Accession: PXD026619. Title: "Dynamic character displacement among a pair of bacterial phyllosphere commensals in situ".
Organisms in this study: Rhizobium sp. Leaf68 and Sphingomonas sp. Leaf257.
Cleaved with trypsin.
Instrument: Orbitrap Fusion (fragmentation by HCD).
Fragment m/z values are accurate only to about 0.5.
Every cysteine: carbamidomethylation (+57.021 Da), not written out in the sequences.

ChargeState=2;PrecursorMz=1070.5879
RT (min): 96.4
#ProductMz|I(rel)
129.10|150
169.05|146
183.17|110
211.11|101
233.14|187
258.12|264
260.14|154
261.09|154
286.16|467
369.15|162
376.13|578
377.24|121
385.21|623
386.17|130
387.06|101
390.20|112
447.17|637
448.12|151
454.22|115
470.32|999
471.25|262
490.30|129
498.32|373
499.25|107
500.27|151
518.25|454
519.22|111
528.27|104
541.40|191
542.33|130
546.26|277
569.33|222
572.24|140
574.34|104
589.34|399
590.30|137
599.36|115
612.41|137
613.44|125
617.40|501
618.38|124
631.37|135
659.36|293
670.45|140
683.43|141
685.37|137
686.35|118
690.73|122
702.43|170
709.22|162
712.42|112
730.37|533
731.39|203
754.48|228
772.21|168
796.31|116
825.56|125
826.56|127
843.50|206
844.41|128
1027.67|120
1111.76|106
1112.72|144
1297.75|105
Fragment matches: y2 +IK = 260.14 | y4 +PI = 470.32 | y5 +A = 541.40 | y6 +A = 612.41 | y7 +A = 683.43 | y8 +A = 754.48 | y9 +A = 825.56 | y13 = 1111.76 | y15 +AD = 1297.75 | b2 +AP = 169.05 | b4 +YD = 447.17 | b5 +A = 518.25 | b6 +V = 617.40 | b7 +L = 730.37 | b8 +I = 843.50 | y1-H2O = 129.10 | b5-H2O = 500.27 | b6-H2O = 599.36 | b7-H2O = 712.42 | a6 = 589.34 | a7 = 702.43 | a5 or y11-H2O++ = 490.30 | b4 M+1 = 448.12 | y4 M+1 = 471.25 | b5 M+1 = 519.22 | b6 M+1 = 618.38 | b7 M+1 = 731.39 | b8 M+1 = 844.41
Rank 1: APYDAVLIADGGATAAAAAPIIK
Confidence in the match: tentative
Lower-ranked matches: APYDAVLIADGGATAAAAAPILK (tentative)